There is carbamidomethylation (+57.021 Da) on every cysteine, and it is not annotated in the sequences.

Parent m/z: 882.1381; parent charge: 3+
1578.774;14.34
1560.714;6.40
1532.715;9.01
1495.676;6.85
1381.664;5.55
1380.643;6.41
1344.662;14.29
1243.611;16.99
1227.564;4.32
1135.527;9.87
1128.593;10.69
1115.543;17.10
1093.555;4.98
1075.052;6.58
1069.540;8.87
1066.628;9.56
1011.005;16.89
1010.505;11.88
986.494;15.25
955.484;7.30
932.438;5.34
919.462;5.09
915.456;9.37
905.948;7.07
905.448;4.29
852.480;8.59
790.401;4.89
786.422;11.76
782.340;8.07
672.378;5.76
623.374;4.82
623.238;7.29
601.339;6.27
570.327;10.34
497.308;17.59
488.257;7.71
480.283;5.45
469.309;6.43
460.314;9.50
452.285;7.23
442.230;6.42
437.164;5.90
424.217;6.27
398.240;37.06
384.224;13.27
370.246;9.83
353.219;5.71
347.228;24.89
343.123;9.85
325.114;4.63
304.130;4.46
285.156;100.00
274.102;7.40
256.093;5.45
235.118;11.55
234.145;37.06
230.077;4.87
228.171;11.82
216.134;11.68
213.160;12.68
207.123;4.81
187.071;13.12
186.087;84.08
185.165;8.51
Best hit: GQVIVKPGSVTPHTDFEGTAYILSK, almost certain, 99%
Modified residues: none
Theoretical neutral mass: 2643.3908 Da
Error: +0.6 ppm
Cleavages seen: 14 of 24
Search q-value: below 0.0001
Protein: Elongation factor Tu (tuf, A0ACD4B3X4)
Protein positions: 292-316
Measured neutral mass: 2643.392 Da
Residues the ladder does not order: G1-Q2, P7-T11, P12-H13, F16-E17, G18-A20, S24-K25
Matched peaks:
285.156  b3
186.087  b2
234.145  y2
398.240  b4
347.228  y3
497.308  b5
1243.611  y11
1011.005  y19^2 iso1
1578.774  y14
1344.662  y12
213.160  internal VI
1010.505  y19^2
228.171  internal VK
216.134  y2-H2O
235.118  internal PH
1128.593  y10
370.246  a4
1066.628  b11
460.314  y4
852.480  y8
185.165  internal VI-CO
442.230  internal PGSVT
353.219  b7-NH3^2
480.283  b5-NH3
623.374  y5
207.123  internal PH-CO
Probably mixed in: ADSSFDIVSKVDHQEAENALNQAR, charge 3, m/z 882.09; its peaks: b2 187.071, b3 274.102, y4 488.257, y5 601.339, y6 672.378, y7 786.422, y9 986.494, y10 1115.543

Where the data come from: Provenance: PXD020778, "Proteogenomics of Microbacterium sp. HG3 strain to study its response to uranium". Sample species: Microbacterium sp. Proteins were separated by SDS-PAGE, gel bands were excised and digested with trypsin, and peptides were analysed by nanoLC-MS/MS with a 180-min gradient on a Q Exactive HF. Sample conditions: strain: HG3. The sample was digested using trypsin. Measured on Q Exactive HF.